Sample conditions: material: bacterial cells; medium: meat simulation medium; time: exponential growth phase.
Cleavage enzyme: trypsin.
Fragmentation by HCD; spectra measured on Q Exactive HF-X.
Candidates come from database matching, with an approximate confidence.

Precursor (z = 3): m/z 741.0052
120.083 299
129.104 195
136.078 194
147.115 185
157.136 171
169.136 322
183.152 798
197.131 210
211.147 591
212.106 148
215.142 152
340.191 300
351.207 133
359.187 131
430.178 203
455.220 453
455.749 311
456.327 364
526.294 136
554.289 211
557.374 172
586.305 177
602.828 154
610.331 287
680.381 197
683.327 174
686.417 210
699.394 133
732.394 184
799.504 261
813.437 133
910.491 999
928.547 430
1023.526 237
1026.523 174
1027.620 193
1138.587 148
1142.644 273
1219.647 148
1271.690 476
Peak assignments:
586.305	y4
699.394	y5 +L
813.437	y6 +N
910.491	y7 +P
455.749	y7++
1138.587	y9 +PM
430.178	b3 +EHY
1023.526	y8-H2O
120.083	F immonium
136.078	Y immonium
Rank 1: EHYPFFM[Oxidation]DPMPNLYFTR [0.85]; something else [0.15]
Modifications: oxidation on M7
Theoretical neutral mass: 2219.9809 Da
Error: +5.8 ppm
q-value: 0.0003